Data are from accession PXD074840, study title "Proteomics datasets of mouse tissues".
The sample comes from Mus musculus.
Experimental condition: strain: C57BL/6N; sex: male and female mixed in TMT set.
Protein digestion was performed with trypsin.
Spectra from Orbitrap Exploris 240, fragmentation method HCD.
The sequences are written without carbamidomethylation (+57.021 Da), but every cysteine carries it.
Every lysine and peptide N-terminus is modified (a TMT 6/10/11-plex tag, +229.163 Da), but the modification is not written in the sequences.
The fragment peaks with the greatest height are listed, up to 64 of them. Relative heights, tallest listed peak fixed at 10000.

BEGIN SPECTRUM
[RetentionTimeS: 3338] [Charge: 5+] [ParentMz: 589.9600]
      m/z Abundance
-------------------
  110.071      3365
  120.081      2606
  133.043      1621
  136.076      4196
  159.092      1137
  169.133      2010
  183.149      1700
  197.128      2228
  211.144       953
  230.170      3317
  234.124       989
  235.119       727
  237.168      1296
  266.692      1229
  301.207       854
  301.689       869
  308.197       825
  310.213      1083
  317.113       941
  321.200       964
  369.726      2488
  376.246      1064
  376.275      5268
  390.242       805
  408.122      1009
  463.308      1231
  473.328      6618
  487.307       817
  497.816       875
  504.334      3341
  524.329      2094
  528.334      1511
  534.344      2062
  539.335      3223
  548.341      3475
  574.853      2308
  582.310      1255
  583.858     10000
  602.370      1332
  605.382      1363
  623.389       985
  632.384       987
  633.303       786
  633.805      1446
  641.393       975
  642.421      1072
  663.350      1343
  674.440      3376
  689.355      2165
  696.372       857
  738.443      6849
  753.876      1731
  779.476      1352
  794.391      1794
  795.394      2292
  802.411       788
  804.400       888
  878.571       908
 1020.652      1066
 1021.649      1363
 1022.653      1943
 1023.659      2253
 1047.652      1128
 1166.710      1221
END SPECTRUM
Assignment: RPIPISTTAPPIQSPLPVIPHQK
Match probability: 0.90
Molecular formula: C131[13C]8H231N33[15N]2O34; Cleavages seen: 9 of 22; Neutral mass: 2944.764 Da; Order not shown by the fragments: R1-T7, P11-L16, P17-I19
Ion assignments: 110.071 is immonium H, 169.133 is internal PV-CO, 183.149 is internal PI-CO, 197.128 is internal PV, 211.144 is internal PI, 230.170 is cleaved tag, 235.119 is internal PH, 308.197 is internal PIP, 310.213 is internal LPV, 321.200 is y3²⁺, 369.726 is y4²⁺, 376.275 is y1, 487.307 is y2-NH3, 497.816 is b7²⁺, 504.334 is y2, 524.329 is y7²⁺, 539.335 is b8-H2O²⁺, 548.341 is b8²⁺, 574.853 is b9-H2O²⁺, 583.858 is b9²⁺, 632.384 is b10²⁺, 641.393 is y3, 738.443 is y4, 1047.652 is y7, 1166.710 is b9